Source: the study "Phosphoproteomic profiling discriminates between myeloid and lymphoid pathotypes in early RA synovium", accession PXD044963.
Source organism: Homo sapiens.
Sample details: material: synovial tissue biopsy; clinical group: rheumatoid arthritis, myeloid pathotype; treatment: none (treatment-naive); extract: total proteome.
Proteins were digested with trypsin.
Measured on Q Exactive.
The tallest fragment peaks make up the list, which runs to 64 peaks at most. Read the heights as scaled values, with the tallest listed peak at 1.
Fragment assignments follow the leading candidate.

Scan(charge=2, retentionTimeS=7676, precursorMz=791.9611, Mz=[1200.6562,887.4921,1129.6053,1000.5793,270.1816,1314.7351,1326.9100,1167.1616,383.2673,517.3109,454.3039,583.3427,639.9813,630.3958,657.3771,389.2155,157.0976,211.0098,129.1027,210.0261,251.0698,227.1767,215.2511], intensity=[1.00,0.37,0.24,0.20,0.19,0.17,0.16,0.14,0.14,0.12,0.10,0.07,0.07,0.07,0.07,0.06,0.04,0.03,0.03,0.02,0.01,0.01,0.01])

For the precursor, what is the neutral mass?
Take the m/z, subtract 1.00728, multiply what remains by 2, and you get 1581.908 Da.

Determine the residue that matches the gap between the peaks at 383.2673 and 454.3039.
The separation is 71.0366, consistent with alanine (A) at residue mass 71.0371.

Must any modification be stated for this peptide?
Yes. The peptide carries the following: carbamylation on the N-terminus.

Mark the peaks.
* 389.2155 = y4
* 517.3109 = y5 +K
* 630.3958 = y6 +L
* 887.4921 = y8 +EQ
* 1000.5793 = y9 +L
* 1200.6562 = y11 +AE
* 657.3771 = y12²⁺ +L
* 157.0976 = b1 +[+43.0058]-I
* 270.1816 = b2 +L
* 383.2673 = b3 +L
* 454.3039 = b4 +A
* 583.3427 = b5 +E
* 129.1027 = a1
* 227.1767 = internal LL

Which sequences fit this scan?
[+43.0058]-ILLAELEQLKGQGK 85%